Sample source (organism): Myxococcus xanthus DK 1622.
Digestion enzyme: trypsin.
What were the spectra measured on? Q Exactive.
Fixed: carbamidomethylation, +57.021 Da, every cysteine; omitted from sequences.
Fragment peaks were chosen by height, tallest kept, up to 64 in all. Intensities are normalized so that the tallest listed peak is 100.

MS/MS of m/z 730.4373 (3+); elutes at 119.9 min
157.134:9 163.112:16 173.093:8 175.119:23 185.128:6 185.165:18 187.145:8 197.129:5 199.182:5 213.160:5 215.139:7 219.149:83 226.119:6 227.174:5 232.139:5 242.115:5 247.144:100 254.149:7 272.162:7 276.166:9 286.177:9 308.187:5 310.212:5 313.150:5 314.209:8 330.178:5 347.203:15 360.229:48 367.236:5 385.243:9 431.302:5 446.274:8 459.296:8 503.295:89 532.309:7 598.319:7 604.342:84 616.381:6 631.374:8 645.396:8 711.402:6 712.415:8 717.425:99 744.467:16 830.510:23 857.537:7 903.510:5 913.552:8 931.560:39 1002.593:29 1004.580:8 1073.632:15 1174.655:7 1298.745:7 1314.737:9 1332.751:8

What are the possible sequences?
FVLVTALISATAATLLTGVATR (confidence 99%)

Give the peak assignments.
157.134: internal AL-28, 173.093: internal TA, 175.119: y1, 185.128: internal AL, 185.165: internal VL-28, 187.145: internal TL-28, 197.129: internal TL-18, 199.182: internal LI-28, 213.160: internal VL, 215.139: internal TL, 219.149: a2, 227.174: internal LI, 247.144: b2, 254.149: internal VTA-18, 272.162: internal VTA, 276.166: y2, 286.177: internal TAL, 314.209: internal LVT, 330.178: y3-17, 347.203: y3, 360.229: b3, 385.243: internal LVTA, 431.302: a4, 446.274: y4, 459.296: b4, 503.295: y5, 604.342: y6, 631.374: b6, 717.425: y7, 744.467: b7, 830.510: y8, 913.552: y9-18, 931.560: y9, 1002.593: y10, 1073.632: y11, 1314.737: y14-18, 1332.751: y14